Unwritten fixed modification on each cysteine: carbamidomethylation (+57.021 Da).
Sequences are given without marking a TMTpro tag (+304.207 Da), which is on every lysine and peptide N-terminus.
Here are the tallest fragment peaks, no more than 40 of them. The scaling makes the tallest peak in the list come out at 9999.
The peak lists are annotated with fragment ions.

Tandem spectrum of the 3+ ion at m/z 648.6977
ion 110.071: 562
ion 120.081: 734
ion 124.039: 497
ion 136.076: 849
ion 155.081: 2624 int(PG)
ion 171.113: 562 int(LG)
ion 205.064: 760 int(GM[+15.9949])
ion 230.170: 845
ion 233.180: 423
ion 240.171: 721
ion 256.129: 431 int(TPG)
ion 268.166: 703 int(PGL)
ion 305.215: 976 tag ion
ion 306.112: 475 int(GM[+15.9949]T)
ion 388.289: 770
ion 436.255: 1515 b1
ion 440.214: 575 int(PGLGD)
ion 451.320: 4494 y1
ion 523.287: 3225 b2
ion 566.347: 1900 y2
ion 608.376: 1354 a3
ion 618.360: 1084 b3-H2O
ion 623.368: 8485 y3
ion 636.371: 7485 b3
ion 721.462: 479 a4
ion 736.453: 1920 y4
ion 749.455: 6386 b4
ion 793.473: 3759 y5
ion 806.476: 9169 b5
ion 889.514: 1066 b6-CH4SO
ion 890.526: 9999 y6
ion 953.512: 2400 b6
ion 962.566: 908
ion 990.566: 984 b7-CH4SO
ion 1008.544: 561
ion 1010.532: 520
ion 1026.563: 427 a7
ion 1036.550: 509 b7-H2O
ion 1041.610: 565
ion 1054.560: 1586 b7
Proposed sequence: MSILGM[+15.9949]TPGLGDK (confidence 0.99)
PTMs: oxidation on M6
Molecular formula: C72[13C]14H148N16[15N]4O25S2
Calculated monoisotopic mass: 1943.0717 Da
Error: -0.2 ppm
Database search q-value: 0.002
From protein: Glutamate dehydrogenase 1, mitochondrial (Glud1, P10860)
Position in protein: 290-302
Species: Rattus norvegicus
Neutral mass: 1943.071 Da
Cleavage: one end was not made by the enzyme

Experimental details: Material from Rattus norvegicus was analysed. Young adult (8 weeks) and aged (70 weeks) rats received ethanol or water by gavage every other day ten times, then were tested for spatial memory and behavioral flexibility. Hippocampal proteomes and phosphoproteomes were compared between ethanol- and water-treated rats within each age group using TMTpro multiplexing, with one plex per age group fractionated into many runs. Sample details: material: hippocampus; time: young adult (8 weeks old at start); tmt mix: ethanol gavage and water gavage rats; fraction: 15. The digestion used trypsin. For these measurements the instrument was Q Exactive HF.